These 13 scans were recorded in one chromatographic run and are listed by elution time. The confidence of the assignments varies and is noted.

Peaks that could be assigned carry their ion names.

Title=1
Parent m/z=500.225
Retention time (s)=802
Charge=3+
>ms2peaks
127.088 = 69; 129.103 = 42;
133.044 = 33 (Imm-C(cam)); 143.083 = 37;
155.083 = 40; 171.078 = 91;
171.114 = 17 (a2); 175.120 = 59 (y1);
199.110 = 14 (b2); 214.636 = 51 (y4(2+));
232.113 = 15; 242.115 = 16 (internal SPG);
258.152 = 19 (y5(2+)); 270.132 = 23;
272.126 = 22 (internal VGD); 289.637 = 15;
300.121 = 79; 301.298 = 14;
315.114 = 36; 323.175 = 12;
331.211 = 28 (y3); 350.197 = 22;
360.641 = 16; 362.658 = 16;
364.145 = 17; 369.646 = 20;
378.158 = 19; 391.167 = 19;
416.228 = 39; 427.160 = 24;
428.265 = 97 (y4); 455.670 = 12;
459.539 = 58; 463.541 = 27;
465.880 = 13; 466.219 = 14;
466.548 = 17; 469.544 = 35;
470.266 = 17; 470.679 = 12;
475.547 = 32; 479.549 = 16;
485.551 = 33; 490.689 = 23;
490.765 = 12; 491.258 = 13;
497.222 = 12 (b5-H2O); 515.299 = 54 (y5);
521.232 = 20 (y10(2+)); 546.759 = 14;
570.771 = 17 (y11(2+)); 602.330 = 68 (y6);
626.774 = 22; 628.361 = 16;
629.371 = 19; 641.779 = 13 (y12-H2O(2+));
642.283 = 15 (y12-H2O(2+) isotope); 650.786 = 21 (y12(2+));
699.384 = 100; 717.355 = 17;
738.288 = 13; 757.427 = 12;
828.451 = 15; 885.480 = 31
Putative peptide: TPC(cam)VGDKDSSPGVR + an aluminium ion in place of three protons (+23.958 Da) (site open) - 90%
From protein: Aggrecan core protein (ACAN, P16112)

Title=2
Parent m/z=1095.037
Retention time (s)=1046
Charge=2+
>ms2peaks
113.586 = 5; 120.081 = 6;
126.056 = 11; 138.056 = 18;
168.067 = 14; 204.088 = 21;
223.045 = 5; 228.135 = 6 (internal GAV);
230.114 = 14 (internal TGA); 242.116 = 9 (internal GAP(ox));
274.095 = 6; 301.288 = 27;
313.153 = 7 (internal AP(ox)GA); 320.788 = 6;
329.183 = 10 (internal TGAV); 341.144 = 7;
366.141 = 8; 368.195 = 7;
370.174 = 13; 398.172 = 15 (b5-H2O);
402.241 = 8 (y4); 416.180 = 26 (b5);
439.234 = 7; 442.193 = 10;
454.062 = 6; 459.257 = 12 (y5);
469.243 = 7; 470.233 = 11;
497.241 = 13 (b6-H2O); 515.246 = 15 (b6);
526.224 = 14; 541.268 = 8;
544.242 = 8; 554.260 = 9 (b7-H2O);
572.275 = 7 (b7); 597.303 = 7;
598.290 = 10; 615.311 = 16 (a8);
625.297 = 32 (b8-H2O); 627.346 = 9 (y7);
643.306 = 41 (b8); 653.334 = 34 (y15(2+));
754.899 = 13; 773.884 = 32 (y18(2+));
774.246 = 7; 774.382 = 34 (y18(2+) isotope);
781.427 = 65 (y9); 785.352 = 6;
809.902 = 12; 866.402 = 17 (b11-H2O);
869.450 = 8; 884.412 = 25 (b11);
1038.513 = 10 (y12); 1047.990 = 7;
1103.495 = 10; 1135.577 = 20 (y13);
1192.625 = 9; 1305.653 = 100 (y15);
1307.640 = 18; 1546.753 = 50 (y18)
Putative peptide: GETGAVGAP(ox)GAP(ox)GPP(ox)GSPGPAGPTGK - 35%

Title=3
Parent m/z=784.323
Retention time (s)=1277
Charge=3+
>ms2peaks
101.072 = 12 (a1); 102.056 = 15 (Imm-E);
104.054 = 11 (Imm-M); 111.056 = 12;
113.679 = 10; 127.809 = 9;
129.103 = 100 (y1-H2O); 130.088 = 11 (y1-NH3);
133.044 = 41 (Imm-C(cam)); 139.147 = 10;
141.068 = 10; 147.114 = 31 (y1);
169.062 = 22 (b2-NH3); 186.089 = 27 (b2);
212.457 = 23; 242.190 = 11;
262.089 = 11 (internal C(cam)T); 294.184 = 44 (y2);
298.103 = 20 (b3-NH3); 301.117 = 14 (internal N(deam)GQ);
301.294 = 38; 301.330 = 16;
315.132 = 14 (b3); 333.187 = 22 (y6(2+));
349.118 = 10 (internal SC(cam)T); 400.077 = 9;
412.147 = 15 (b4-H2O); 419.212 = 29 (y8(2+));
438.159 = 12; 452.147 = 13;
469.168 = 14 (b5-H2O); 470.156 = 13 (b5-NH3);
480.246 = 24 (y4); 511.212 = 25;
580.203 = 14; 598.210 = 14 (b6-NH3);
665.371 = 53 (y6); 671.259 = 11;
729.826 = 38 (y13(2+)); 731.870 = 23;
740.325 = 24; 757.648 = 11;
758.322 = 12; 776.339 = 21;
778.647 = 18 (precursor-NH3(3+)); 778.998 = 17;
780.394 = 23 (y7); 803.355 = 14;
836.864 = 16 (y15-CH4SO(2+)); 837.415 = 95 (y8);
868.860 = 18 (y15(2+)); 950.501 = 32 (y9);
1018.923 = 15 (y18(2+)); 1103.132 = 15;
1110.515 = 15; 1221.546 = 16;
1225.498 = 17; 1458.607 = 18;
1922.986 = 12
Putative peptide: QGEN(deam)GQMM(ox)SC(cam)TC(cam)LGN(deam)GKGEFK - 85%; or QGEN(deam)GQM(ox)MSC(cam)TC(cam)LGN(deam)GKGEFK - 10%
The site of the modification is ambiguous.
Explained intensity: 65%
From protein: Fibronectin (FN1, P02751)
Order not shown by the fragments: Q1-G2, N4-Q6, M7-M8, S9-C12, G16-K17, G18-E19

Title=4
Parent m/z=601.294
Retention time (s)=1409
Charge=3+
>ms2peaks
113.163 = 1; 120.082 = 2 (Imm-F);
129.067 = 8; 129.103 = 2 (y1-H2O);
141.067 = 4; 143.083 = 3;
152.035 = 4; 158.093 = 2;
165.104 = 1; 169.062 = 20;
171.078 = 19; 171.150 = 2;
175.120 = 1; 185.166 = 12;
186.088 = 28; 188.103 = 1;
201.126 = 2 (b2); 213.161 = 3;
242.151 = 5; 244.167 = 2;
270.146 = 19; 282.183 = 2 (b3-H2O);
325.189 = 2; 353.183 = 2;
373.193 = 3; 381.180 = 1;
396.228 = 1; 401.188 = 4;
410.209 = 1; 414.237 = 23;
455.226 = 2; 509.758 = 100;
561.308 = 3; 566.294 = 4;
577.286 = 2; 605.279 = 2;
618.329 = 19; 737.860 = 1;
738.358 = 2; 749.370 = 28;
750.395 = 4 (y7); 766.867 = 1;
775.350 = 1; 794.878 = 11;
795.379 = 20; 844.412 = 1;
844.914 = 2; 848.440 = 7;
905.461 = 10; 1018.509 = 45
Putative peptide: ISVVGSSDFC(cam)PPGHNTK - 55%

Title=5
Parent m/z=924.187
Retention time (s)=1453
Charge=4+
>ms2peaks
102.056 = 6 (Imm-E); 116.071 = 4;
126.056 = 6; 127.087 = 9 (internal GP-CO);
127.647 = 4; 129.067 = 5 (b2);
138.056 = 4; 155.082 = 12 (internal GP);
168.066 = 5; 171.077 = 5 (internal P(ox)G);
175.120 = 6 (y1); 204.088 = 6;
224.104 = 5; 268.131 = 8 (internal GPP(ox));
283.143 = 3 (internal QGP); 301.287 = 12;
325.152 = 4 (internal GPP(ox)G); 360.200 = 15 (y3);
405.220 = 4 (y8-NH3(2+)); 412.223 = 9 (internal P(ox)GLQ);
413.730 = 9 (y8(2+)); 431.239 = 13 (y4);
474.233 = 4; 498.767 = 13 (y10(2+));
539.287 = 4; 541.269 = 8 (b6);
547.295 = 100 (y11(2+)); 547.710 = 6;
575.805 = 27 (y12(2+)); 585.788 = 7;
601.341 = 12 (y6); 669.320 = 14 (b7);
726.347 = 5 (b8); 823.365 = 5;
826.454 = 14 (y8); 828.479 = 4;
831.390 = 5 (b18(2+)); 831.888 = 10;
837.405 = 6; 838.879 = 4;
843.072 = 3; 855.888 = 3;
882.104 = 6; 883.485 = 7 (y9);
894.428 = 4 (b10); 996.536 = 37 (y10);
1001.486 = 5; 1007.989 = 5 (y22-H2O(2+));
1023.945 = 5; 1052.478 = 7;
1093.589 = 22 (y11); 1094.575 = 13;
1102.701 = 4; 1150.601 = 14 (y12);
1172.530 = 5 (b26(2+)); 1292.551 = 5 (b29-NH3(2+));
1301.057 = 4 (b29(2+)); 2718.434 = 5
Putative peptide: AGEP(ox)GLQGPAGPP(ox)GEKGEPGDDGPSGAEGPP(ox)GPQGLAGQR - 30%; or AGEP(ox)GLQGPAGPPGEKGEP(ox)GDDGPSGAEGPP(ox)GPQGLAGQR - 5%
The site of the modification is ambiguous.

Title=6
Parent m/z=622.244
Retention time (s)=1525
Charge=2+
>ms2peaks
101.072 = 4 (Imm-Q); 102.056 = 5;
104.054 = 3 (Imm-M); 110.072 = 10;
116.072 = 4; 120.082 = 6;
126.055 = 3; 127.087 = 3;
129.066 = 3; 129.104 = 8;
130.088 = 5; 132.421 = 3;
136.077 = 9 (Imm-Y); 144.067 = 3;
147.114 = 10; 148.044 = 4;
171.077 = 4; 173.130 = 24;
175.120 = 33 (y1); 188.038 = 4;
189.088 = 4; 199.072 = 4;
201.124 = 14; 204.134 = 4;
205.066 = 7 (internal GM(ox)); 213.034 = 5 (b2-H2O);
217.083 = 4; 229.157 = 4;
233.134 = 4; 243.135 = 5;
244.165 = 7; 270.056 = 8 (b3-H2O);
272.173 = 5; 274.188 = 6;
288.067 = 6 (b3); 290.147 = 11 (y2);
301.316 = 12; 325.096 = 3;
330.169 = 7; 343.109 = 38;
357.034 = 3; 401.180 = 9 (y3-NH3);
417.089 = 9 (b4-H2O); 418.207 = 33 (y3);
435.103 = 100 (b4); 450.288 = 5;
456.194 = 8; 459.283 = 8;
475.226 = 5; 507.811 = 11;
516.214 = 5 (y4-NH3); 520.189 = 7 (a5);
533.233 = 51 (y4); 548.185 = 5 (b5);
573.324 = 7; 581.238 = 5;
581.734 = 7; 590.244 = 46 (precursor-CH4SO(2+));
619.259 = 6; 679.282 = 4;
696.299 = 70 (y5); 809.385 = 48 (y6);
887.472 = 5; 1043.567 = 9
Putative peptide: C(pyrocam)SGM(ox)LYDQDR - 75%

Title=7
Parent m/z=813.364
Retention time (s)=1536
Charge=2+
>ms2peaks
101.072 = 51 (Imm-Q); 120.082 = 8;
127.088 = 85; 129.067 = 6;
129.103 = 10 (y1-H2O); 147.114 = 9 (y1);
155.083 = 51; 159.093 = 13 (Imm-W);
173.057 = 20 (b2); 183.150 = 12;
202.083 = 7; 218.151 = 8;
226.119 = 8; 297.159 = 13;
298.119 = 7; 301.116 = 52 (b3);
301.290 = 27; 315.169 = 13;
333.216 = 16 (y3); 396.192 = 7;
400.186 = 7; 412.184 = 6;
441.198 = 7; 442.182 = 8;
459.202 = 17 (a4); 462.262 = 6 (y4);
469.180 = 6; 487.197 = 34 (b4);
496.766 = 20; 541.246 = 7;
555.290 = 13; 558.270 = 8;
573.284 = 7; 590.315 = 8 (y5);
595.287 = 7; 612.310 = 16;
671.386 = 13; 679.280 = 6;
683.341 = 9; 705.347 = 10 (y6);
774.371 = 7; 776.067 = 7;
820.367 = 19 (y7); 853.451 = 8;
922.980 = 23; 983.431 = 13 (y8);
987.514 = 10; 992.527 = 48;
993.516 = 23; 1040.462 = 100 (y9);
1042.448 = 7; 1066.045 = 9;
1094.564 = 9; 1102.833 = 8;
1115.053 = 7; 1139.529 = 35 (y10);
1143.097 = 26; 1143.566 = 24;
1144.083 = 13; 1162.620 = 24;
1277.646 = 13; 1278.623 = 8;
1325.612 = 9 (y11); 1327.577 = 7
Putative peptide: GN(deam)QWVGYDDQESVK - 98%
Explained intensity: 39%
From protein: Chitinase-3-like protein 1 (CHI3L1, P36222)
Order not shown by the fragments: G1-N2, S12-V13

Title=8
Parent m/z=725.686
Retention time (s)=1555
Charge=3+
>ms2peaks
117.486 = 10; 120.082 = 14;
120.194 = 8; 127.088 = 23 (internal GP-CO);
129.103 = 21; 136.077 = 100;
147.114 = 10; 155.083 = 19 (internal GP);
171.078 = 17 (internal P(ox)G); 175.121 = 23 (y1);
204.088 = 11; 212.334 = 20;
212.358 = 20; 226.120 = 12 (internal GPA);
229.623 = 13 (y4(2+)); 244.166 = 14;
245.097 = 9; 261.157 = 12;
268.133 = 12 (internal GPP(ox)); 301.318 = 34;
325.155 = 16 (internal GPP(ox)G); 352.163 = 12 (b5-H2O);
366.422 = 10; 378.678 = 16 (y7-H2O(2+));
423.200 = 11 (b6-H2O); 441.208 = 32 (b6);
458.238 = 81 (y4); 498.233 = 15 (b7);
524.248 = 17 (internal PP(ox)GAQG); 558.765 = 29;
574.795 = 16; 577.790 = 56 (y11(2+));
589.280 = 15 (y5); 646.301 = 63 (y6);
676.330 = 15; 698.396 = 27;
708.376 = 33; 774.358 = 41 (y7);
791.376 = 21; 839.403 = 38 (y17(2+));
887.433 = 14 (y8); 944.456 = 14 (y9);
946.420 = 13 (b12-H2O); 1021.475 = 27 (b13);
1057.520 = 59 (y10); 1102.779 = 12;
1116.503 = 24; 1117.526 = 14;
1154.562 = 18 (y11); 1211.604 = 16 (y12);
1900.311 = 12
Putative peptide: GASGPAGPP(ox)GAQGPP(ox)GLQGMPGER - 70%

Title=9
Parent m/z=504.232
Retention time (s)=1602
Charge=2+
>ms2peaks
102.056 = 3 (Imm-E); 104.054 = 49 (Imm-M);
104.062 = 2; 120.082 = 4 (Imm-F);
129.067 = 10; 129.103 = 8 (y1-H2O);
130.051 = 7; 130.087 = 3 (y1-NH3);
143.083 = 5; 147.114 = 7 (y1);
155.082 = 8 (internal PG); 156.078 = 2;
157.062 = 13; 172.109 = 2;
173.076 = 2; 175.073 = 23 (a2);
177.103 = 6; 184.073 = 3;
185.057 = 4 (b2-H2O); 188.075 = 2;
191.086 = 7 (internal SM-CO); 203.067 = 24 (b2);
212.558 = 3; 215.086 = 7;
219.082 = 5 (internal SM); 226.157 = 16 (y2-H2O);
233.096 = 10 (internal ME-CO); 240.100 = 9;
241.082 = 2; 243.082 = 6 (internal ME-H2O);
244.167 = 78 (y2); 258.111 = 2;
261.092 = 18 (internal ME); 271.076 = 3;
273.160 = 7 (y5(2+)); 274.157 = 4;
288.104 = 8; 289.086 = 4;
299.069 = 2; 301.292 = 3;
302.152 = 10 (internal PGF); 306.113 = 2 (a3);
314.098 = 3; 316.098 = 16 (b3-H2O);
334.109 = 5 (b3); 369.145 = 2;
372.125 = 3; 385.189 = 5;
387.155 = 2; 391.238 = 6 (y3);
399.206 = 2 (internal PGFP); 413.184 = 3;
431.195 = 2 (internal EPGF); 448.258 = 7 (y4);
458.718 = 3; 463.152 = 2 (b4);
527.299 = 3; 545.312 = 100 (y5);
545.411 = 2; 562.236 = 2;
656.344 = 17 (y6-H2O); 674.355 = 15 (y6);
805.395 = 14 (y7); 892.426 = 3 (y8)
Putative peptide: N(deam)SMEPGFPK - 99%
Explained intensity: 79%
From protein: Stromelysin-1 (MMP3, P08254)
Order not shown by the fragments: none

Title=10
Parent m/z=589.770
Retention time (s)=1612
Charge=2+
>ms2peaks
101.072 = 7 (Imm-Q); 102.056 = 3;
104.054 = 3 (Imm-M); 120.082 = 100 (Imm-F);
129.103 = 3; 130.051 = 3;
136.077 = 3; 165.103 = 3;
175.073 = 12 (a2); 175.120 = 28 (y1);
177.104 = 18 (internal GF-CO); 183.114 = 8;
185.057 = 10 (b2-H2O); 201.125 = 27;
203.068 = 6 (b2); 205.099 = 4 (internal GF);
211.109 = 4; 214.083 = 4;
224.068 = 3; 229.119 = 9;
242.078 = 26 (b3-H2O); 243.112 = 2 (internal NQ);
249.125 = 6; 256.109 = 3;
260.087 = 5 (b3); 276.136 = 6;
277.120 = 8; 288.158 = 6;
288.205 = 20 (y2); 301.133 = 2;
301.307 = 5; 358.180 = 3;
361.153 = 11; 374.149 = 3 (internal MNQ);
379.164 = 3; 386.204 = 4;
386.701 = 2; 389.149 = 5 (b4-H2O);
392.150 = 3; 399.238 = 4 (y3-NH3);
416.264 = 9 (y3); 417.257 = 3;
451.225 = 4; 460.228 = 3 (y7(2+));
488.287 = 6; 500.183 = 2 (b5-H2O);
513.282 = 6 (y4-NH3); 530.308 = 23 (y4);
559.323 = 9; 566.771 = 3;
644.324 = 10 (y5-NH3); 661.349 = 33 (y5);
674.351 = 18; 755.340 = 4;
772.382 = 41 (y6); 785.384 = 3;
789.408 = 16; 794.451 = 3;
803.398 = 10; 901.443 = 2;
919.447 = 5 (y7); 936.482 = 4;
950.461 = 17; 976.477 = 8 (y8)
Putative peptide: DSGFQ(-nh3)MNQLR - 70%

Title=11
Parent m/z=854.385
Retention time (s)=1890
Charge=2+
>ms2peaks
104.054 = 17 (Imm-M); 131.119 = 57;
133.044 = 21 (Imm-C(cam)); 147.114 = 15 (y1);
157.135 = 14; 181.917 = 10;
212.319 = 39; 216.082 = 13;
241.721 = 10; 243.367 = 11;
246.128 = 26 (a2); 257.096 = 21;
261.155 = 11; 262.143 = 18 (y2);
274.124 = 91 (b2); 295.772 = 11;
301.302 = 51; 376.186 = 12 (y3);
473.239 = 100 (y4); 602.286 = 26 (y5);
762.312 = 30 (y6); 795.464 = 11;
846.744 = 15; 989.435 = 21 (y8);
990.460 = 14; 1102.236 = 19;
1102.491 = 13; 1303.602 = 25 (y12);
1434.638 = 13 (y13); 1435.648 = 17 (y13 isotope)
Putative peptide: LC(cam)MGSGLNLC(cam)EPNN(deam)K - 60%; or LC(cam)MGSGLNLC(cam)EPN(deam)NK - 35%
The site of the modification is ambiguous.
From protein: Serotransferrin (TF, P02787)

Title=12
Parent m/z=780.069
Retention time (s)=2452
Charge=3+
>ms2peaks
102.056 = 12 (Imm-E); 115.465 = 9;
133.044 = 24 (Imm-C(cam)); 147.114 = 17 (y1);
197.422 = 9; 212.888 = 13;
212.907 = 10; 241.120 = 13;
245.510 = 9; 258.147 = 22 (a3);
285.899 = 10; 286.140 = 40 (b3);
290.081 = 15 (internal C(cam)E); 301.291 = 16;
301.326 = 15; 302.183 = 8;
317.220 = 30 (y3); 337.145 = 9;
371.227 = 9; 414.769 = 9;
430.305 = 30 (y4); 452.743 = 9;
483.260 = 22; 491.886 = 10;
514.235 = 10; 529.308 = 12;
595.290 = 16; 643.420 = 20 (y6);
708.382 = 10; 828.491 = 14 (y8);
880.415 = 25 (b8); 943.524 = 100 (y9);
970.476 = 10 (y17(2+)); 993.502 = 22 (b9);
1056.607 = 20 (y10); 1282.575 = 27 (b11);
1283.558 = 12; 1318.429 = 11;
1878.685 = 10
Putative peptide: N(deam)GLLTEHNIC(cam)EIN(deam)GQNVIGLK - 95%
Explained intensity: 62%
From protein: Syntenin-1 (SDCBP, O00560)
Order not shown by the fragments: N1-L3, T5-N8, C10-E11, G14-Q15, N16-V17, G19-L20

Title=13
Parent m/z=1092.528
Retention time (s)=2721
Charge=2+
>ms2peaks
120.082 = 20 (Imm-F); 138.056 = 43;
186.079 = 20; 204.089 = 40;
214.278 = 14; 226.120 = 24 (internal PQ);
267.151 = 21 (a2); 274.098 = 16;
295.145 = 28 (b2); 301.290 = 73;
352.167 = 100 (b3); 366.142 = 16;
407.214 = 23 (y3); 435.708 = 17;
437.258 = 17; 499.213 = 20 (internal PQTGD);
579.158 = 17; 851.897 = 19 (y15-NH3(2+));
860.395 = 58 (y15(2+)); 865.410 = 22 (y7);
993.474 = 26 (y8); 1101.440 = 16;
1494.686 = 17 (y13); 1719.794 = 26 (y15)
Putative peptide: FFGLPQTGDLDQN(deam)TIETMR - 75%

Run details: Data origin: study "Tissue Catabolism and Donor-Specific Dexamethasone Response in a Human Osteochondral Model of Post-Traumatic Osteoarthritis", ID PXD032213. The sample originates from Homo sapiens. Recorded for this sample: material: explant culture medium; clinical group: normal (Collins grade 0-1); treatment: mechanical injury + TNF-alpha/IL-6/sIL-6R; dose: 60% strain impact; 25 ng/mL TNF-alpha + 50 ng/mL IL-6 + 250 ng/mL sIL-6R; time: pooled medium days 3-21; medium: low-glucose phenol red-free DMEM. Digestion of the proteins employed trypsin. The instrument in this experiment was Q Exactive HF-X; ions were fragmented by HCD.